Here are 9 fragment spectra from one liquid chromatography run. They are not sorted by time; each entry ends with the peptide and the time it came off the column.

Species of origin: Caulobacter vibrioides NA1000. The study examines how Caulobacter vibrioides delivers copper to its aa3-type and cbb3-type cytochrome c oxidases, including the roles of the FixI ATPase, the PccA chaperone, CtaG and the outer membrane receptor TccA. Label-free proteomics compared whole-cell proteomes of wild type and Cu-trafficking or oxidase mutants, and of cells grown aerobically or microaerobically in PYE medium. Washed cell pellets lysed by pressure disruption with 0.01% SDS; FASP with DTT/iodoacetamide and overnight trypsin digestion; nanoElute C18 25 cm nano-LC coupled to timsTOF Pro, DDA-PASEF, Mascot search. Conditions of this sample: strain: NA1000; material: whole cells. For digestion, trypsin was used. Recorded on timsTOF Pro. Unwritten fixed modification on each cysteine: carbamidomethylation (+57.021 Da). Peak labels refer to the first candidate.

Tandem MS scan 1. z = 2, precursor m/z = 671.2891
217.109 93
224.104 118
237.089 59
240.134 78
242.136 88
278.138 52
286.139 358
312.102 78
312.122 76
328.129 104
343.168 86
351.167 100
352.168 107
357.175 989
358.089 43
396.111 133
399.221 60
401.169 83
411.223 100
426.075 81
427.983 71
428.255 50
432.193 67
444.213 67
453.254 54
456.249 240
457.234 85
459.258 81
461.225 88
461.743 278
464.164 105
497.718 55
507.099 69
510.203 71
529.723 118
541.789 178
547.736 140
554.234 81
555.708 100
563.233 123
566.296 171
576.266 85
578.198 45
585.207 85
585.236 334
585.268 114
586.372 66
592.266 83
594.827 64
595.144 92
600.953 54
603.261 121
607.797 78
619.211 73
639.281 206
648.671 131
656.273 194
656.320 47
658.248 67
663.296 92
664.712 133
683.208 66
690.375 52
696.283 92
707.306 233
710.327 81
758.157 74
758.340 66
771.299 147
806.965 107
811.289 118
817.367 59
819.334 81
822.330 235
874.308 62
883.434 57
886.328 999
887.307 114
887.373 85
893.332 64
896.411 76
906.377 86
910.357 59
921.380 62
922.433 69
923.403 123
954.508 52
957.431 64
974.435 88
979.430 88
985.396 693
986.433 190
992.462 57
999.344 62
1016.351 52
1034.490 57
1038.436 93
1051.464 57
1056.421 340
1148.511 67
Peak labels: y3 = 351.17, y5 = 585.24, y6 = 656.27, y7 = 771.30, y8 = 886.33, y9 = 985.40, y10 = 1056.42, y11(2+) = 585.27, b3 = 286.14, b4 = 357.18, b5 = 456.25, y7-64 = 707.31, y8-64 = 822.33, int DIAV = 399.22, int AVDD = 401.17, int SM[Oxidation]M[Oxidation]K = 510.20
Possible peptides:
  GDIAVDDASM[Oxidation]M[Oxidation]KG (prob. 0.99)
RT: 19.7 min

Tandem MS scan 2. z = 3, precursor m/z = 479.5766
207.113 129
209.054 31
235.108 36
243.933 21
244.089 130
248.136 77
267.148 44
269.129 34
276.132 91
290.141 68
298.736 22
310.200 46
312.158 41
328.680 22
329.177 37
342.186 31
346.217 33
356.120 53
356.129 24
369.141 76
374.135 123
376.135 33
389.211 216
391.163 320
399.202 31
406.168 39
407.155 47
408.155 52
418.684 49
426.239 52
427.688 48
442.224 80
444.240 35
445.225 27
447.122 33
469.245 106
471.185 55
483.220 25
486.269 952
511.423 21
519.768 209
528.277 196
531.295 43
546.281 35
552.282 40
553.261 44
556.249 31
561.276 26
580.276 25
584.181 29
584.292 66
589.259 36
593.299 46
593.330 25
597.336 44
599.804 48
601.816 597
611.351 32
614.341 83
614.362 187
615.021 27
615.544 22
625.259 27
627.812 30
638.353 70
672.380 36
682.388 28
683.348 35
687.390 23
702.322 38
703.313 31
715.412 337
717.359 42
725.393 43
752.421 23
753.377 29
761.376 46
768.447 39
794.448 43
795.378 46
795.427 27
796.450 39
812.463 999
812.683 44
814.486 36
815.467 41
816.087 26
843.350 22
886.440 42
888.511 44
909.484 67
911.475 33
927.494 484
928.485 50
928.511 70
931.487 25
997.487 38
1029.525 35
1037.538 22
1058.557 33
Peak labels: y2 = 290.14, y3 = 389.21, y4 = 486.27, y5 = 614.36, y6 = 715.41, y7 = 812.46, y8 = 927.49, y9(2+) = 528.28, y10(2+) = 601.82, b2 = 235.11, b5 = 625.26, y4-17 = 469.25, y5-17 = 597.34, y7-18 = 794.45, y7-17 = 795.43, y8-18 = 909.48, y9-18 = 1037.54, y9-17(2+) = 519.77, y10-17(2+) = 593.30, a2 = 207.11, int FQ = 276.13, int PVD = 312.16, int FQD = 391.16, int PTKPVD = 638.35
Possible peptides:
  SFFQDPTKPVDR (prob. 0.99)
RT: 29.4 min

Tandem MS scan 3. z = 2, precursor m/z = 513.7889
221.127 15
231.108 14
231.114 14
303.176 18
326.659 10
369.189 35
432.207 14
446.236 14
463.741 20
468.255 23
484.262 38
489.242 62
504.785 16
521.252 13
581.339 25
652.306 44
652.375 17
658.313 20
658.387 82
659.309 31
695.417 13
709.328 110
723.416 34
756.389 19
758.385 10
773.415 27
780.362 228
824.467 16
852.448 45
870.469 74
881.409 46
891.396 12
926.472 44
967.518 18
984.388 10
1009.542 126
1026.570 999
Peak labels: y4 = 446.24, y6 = 658.39, y7 = 773.42, y8 = 870.47, b3 = 369.19, b4 = 468.26, b5 = 581.34, b6 = 652.38, b7 = 723.42, b8 = 852.45, y7-17 = 756.39, a7 = 695.42, a8 = 824.47, prec-18(2+) = 504.79, prec = 1026.57
Possible peptides:
  RPDVLAAER (prob. 0.99)
Apparently also in the isolation window: FTAGYGEQR, 2+, precursor 514.74. Ions: y2 = 303.18, y4 = 489.24, y5 = 652.31, y6 = 709.33, y7 = 780.36, y8 = 881.41
RT: 18.8 min

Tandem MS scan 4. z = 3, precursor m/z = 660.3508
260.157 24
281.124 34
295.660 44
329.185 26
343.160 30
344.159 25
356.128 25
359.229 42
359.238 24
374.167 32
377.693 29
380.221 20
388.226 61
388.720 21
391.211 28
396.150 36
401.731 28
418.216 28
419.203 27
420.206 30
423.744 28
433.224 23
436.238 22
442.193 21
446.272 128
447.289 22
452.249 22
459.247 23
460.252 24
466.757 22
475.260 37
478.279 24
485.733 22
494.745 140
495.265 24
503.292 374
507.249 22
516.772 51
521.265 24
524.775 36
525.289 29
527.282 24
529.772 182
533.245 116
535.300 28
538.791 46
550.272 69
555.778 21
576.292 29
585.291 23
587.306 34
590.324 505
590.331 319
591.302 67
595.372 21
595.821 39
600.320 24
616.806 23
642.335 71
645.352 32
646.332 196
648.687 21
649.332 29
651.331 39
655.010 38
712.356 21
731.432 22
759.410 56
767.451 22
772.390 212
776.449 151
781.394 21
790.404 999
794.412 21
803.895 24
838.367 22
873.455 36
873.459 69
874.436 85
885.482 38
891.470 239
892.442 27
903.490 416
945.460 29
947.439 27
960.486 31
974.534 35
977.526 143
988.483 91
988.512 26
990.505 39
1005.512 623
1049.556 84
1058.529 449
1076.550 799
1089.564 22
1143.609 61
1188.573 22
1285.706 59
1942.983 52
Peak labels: y3 = 359.24, y4 = 446.27, y5 = 503.29, y6 = 590.32, y8 = 790.40, y9 = 903.49, y9(2+) = 452.25, y10 = 974.53, b4 = 436.24, b5 = 550.27, b7 = 776.45, b7(2+) = 388.72, b8 = 891.47, b9 = 1005.51, b10 = 1076.55, y8-18 = 772.39, y9-18 = 885.48, b4-18 = 418.22, b4-17 = 419.20, b5-17 = 533.25, b6-18 = 645.35, b6-17 = 646.33, b7-17 = 759.41, b8-18 = 873.46, b8-17 = 874.44, b9-17 = 988.48, b9-17(2+) = 494.75, b10-18 = 1058.53, b10-18(2+) = 529.77, b12-17(2+) = 651.33, int LDN = 343.16, int IHNI = 478.28
Possible peptides:
  QGIHNILDNALEASGSALR (prob. 0.99)
RT: 40.3 min

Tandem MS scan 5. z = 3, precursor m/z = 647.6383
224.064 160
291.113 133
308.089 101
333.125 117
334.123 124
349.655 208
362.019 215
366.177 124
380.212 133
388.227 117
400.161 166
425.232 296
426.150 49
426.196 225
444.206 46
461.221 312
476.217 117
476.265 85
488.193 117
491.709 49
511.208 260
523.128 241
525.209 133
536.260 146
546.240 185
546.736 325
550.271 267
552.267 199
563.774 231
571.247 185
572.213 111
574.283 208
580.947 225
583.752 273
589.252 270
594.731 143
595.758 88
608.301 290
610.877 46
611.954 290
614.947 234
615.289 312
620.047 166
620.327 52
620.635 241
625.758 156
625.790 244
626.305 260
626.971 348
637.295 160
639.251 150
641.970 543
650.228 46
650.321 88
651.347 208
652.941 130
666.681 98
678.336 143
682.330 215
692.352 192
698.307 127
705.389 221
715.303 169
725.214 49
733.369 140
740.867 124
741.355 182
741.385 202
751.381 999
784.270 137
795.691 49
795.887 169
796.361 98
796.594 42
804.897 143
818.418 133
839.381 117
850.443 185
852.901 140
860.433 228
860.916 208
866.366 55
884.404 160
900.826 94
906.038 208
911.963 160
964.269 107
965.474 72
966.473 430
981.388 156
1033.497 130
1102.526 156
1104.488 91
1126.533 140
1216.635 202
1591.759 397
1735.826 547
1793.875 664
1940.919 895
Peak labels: y3 = 388.23, y5 = 650.32, y6 = 751.38, y7 = 850.44, y8 = 965.47, y9 = 1102.53, y10(2+) = 608.30, y13(2+) = 740.87, y14(2+) = 804.90, y16 = 1793.88, b3 = 333.13, b8 = 839.38, b10(2+) = 546.24, y6-18 = 733.37, y14-17 = 1591.76, y14-18(2+) = 795.89, b6-17 = 572.21, b11-64 = 1126.53, b12-18(2+) = 637.30, prec-64(3+) = 626.31, prec-17(3+) = 641.97, int IHD = 366.18, int FDNV = 476.22
Possible peptides:
  M[Oxidation]GQQGAHIHDVTFDNVR (prob. 0.99)
RT: 24.5 min

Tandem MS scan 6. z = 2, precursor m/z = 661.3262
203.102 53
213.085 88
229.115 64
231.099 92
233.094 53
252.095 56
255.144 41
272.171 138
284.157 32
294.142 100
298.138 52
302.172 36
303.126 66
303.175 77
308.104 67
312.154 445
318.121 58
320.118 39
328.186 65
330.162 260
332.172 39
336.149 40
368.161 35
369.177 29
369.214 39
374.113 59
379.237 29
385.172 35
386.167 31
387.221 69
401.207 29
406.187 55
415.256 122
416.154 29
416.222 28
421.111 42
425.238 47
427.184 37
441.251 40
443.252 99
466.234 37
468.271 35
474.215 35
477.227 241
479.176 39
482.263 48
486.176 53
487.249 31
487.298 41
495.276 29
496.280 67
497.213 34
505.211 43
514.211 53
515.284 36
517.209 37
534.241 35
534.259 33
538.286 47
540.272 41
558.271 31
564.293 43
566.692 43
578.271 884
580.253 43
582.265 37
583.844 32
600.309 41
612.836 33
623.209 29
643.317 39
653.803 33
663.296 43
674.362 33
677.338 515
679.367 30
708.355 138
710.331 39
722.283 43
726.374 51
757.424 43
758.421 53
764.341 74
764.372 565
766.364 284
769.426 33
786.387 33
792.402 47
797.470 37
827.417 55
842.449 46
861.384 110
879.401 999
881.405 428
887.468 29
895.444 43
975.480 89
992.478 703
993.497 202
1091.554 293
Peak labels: y3 = 406.19, y4 = 477.23, y5 = 578.27, y6 = 677.34, y7 = 764.37, y8 = 879.40, y9 = 992.48, y10 = 1091.55, b2 = 231.10, b3 = 330.16, b4 = 443.25, b5 = 558.27, y2-17 = 318.12, y8-18 = 861.38, b2-18 = 213.09, b3-18 = 312.15, b4-18 = 425.24, b5-18 = 540.27, b7-18 = 726.37, b8-18 = 827.42, a2 = 203.10, a3 = 302.17, a4 = 415.26, int VID = 328.19
Possible peptides:
  ETVIDSVTAACR (prob. 0.99)
RT: 30.8 min

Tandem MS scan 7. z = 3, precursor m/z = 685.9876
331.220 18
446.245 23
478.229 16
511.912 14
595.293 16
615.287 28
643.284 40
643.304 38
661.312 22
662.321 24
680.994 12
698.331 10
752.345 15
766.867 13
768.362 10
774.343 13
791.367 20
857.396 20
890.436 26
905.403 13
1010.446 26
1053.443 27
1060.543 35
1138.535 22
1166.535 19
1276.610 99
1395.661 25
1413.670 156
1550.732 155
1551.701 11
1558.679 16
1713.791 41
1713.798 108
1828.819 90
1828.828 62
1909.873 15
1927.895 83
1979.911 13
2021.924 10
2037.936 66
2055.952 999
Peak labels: y2 = 331.22, y3 = 446.25, y5 = 662.32, y6 = 791.37, y7 = 890.44, y9 = 1060.54, y10(2+) = 595.29, y11 = 1276.61, y12 = 1413.67, y13 = 1550.73, y14 = 1713.79, y14(2+) = 857.40, y15 = 1828.82, y16 = 1927.90, y16(3+) = 643.30, b6 = 643.28, b10 = 1053.44, b11 = 1166.54, y6-17 = 774.34, y12-18 = 1395.66, y12-18(2+) = 698.33, y13-18(2+) = 766.87, y16-18 = 1909.87, a6 = 615.29, prec = 2055.95
Possible peptides:
  GAVDYHHSEGLVETDDRR (prob. 0.99)
RT: 20.4 min

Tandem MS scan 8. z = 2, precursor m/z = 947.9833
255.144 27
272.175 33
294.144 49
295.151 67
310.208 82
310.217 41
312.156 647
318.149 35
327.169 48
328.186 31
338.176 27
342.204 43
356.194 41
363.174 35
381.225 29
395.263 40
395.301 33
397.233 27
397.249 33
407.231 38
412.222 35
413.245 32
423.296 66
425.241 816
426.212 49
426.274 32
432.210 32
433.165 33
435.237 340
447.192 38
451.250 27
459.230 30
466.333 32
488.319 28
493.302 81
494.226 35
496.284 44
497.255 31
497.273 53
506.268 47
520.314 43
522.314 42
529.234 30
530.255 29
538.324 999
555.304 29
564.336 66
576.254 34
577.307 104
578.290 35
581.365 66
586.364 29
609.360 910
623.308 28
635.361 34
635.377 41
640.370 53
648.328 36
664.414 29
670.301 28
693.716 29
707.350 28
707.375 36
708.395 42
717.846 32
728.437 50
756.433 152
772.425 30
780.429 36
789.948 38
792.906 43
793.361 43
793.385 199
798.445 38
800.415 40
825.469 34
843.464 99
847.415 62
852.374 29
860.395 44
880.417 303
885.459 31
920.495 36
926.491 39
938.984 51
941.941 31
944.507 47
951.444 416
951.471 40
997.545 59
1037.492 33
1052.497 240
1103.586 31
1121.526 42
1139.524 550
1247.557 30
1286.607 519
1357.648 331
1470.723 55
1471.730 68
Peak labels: y2 = 272.18, y3 = 435.24, y4 = 506.27, y5 = 577.31, y7 = 793.39, y8 = 880.42, y9 = 951.44, y10 = 1052.50, y11 = 1139.52, y12 = 1286.61, y13 = 1357.65, y14 = 1470.72, b3 = 312.16, b4 = 425.24, b5 = 538.32, b6 = 609.36, b7 = 756.43, b8 = 843.46, b9 = 944.51, y2-17 = 255.14, y11-18 = 1121.53, b3-18 = 294.14, b4-18 = 407.23, b5-18 = 520.31, b9-18 = 926.49, b10-18 = 997.55, a6 = 581.37, a7 = 728.44, prec-18(2+) = 938.98, int PVLL = 423.30, y14 M+1 = 1471.73
Possible peptides:
  DPVLLAFSTASSEAAYPR (prob. 0.99)
RT: 43.0 min

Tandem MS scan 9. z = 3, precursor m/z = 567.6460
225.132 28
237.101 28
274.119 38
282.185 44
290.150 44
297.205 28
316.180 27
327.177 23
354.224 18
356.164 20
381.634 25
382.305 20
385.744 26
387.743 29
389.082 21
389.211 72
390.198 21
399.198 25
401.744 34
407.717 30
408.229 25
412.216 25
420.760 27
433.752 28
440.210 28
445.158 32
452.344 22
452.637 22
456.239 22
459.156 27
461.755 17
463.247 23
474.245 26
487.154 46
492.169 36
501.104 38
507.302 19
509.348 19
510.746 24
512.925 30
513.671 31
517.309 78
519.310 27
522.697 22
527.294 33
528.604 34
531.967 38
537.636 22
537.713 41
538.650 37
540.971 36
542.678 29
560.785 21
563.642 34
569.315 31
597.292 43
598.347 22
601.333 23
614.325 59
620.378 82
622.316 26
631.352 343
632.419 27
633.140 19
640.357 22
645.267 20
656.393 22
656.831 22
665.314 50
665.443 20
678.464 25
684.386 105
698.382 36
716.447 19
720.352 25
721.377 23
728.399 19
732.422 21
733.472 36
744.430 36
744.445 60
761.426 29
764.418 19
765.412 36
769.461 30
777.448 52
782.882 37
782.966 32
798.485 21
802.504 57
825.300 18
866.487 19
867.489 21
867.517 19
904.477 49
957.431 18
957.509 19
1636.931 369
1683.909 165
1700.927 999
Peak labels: y2 = 290.15, y3 = 389.21, y4 = 517.31, y5 = 631.35, y5(2+) = 316.18, y6 = 744.43, y7 = 904.48, y13(2+) = 777.45, b4 = 474.25, b6 = 684.39, b8 = 957.51, y5-17 = 614.33, b4-18 = 456.24, b5-64 = 507.30, b7-64 = 733.47, a6 = 656.39, prec = 1700.93
Possible peptides:
  M[Oxidation]GLRPILCINKVDR (prob. 0.99)
RT: 32.3 min